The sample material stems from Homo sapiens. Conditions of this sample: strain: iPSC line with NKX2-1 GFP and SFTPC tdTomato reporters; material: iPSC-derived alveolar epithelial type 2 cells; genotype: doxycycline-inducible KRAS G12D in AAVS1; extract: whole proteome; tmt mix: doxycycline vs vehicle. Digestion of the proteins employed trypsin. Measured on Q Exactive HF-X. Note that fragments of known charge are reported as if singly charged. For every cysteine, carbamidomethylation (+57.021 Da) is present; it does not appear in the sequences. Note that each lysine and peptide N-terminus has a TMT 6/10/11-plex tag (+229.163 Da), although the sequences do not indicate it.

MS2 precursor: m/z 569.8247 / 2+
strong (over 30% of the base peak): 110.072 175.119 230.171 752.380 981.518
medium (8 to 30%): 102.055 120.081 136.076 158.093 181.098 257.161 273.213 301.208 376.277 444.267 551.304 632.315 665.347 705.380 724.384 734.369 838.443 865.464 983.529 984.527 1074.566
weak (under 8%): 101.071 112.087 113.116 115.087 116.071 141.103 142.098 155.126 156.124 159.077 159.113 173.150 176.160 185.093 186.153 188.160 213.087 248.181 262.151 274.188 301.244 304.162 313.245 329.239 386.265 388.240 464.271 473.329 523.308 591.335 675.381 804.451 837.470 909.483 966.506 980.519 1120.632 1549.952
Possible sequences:
- AYSNSIVR (confidence 0.99)
PTMs: only the fixed ones | Molecular formula: C47[13C]4H84N13[15N]O15 | Share of listed intensity explained: 49% | Bond coverage: 7 of 7 | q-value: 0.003 | Measured neutral mass: 1137.635 Da | Order not shown by the fragments: none
Ions assigned: 175.119 [y1], 274.188 [y2], 675.381 [y6], 838.443 [y7], 301.208 [b1], 464.271 [b2], 551.304 [b3], 665.347 [b4], 752.380 [b5], 865.464 [b6], 158.093 [y1-NH3], 257.161 [y2-NH3], 734.369 [b5-H2O], 273.213 [a1], 523.308 [a3], 724.384 [a5], 837.470 [a6], 112.087 [imm(R-NH3)], 136.076 [imm(Y)], 230.171 [whole tag]